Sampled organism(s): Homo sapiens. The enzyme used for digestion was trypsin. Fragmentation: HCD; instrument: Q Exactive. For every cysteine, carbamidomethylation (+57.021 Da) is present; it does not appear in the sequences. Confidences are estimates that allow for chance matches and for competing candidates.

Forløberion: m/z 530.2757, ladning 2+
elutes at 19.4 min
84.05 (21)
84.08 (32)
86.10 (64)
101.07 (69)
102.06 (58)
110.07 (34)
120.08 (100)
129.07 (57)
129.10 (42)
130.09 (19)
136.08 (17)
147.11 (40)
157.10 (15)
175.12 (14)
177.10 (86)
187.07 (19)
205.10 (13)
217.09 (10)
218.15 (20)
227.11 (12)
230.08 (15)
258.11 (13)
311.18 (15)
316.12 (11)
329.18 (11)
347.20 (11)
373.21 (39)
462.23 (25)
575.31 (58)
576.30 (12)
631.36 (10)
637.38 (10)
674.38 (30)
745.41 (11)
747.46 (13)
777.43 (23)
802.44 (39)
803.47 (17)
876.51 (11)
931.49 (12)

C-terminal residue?
Lysine (K)

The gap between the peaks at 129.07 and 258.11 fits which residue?
Peak-to-peak difference 129.04; matches glutamate (E), residue mass 129.04.

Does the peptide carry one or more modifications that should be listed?
No, nothing to report.

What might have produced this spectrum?
GAEGAVLDEAK
Posterior probability: 99%
Lower-ranked matches: n/a

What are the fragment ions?
a2 at 101.07, imm L/I at 86.10, imm E at 102.06, y5 at 575.31, b2 at 129.07, y1-H2O at 129.10, y1 at 147.11, y8 at 802.44, y7(2+) at 373.21, imm K-NH3 at 84.08, y6 at 674.38, y4 at 462.23, imm E-H2O at 84.05, y2 at 218.15, internal-EG at 187.07, y1-NH3 at 130.09, b3 at 258.11, y9 at 931.49, y3-H2O at 329.18, y7 at 745.41, internal-DEA at 316.12, y3 at 347.20

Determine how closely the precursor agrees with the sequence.
That is an error of +11.7 ppm, since the calculated m/z is 530.2695.

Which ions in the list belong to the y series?
y1, y2, y3, y4, y5, y6, y7, y8 and y9.